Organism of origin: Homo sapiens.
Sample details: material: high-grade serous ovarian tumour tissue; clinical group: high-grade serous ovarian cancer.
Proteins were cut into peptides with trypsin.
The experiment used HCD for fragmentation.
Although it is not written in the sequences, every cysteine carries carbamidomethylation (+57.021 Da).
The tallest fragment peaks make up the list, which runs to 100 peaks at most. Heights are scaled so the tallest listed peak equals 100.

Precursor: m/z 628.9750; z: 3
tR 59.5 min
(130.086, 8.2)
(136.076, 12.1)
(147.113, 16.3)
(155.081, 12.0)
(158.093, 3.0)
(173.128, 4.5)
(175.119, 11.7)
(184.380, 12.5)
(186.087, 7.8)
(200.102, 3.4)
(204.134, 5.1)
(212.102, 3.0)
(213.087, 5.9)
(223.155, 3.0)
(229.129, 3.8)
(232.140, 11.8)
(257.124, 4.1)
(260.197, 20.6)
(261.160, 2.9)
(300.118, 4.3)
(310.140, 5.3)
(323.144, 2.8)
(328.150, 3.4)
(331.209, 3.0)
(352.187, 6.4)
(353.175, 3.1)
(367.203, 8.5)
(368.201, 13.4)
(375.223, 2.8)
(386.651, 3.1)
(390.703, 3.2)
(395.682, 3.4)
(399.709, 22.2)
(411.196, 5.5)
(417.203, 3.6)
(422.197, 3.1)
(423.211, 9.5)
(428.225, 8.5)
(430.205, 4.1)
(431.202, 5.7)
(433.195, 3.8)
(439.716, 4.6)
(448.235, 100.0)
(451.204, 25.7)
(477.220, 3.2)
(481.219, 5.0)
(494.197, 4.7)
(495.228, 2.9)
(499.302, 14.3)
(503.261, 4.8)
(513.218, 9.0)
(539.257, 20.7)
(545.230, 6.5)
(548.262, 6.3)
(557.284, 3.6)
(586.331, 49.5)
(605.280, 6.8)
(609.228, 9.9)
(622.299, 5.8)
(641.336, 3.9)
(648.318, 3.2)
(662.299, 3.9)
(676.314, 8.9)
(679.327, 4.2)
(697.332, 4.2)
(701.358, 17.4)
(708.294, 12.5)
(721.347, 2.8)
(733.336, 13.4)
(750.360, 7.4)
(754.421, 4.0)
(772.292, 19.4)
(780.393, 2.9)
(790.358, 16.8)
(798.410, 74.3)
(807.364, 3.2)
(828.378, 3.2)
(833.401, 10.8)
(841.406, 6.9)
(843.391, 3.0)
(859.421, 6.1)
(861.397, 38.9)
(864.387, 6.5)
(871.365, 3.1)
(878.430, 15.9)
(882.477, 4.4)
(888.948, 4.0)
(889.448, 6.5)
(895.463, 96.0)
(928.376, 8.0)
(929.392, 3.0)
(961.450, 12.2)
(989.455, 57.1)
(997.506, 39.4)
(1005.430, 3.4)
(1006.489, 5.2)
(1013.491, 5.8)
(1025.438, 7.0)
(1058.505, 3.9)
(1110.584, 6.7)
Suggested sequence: GAGAGHPGAGGAQPPDSPAGVR as its M+1 isotope
Assignment confidence: very likely
Formula: C78H122N28O27
Organism: Homo sapiens
Residues whose order the peaks leave open: G1-A2, G5-H6, P18-A19, G20-V21
Interpreted peaks:
mz,ion
155.08,PG internal
158.09,a3
175.12,y1
186.09,b3
200.10,AQ internal
213.09,PD internal
229.13,a4
257.12,b4
300.12,PDS internal
310.14,PPD internal
323.14,GAGH internal
331.21,y3
390.70,y8-H2O 2+
395.68,b11 2+
399.71,y8 2+
411.20,PGAGGA internal
422.20,b12-H2O 2+
423.21,a6
431.20,b12 2+
433.20,b6-H2O
448.24,y9 2+
451.20,b6
495.23,b13 2+
499.30,y5
503.26,y10-H2O 2+
548.26,b7
586.33,y6
605.28,b8
648.32,a9
676.31,b9
701.36,y7
733.34,b10
780.39,y8-H2O
790.36,b11
798.41,y8
833.40,a12
841.41,y19-NH3 2+
843.39,b12-H2O
861.40,b12
878.43,y20 2+
895.46,y9
989.46,b13
1006.49,y10-NH3